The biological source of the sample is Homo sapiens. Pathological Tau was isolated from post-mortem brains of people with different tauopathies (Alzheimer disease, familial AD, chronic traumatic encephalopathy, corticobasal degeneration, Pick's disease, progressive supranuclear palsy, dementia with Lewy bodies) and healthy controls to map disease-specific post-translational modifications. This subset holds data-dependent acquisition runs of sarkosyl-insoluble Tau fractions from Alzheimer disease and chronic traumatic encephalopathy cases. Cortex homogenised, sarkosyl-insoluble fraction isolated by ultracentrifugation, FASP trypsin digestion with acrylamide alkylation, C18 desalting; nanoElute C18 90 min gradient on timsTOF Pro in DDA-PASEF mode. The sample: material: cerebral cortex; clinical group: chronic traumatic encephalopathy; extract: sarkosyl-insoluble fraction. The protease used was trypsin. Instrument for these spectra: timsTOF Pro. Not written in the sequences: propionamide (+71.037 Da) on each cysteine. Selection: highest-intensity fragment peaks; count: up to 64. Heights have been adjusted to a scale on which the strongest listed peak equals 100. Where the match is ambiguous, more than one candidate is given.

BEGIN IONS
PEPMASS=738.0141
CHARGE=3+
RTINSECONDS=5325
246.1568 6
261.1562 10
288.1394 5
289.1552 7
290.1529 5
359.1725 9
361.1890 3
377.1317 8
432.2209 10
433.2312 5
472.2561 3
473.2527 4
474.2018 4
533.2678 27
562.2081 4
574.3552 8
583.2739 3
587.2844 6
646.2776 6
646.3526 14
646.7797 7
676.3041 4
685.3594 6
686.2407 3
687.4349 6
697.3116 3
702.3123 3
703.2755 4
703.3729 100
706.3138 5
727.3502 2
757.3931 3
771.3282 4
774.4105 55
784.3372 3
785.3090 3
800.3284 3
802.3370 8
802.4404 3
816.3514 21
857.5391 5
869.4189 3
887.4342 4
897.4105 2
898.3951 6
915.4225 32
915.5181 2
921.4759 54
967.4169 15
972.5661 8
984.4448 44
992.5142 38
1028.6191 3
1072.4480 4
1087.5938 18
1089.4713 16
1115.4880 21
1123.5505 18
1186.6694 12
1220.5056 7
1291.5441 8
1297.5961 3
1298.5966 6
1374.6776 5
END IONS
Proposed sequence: ICALDDNVCMAFAGLTADAR
Conf.: almost certain
Theoretical neutral mass: 2211.0122 Da | Error: +3.7 ppm | Bonds covered: 17 of 19 | From protein: Proteasome subunit alpha type-7 (PSMA7, O14818) | Species: Homo sapiens | Order not shown by the fragments: I1-C2, A19-R20
Fragment assignments: 246.1568 = y2; 288.1394 = b2; 359.1725 = b3; 361.1890 = y3; 377.1317 = internal CMA; 432.2209 = y4; 472.2561 = b4; 474.2018 = internal CALD; 533.2678 = y5; 587.2844 = b5; 646.3526 = y6; 685.3594 = y7-H2O; 702.3123 = b6; 703.3729 = y7; 757.3931 = y8-NH3; 774.4105 = y8; 816.3514 = b7; 897.4105 = b8-H2O; 898.3951 = b8-NH3; 915.4225 = b8; 921.4759 = y9; 992.5142 = y10; 1072.4480 = b9-NH3; 1089.4713 = b9; 1123.5505 = y11; 1220.5056 = b10; 1291.5441 = b11; 1297.5961 = y12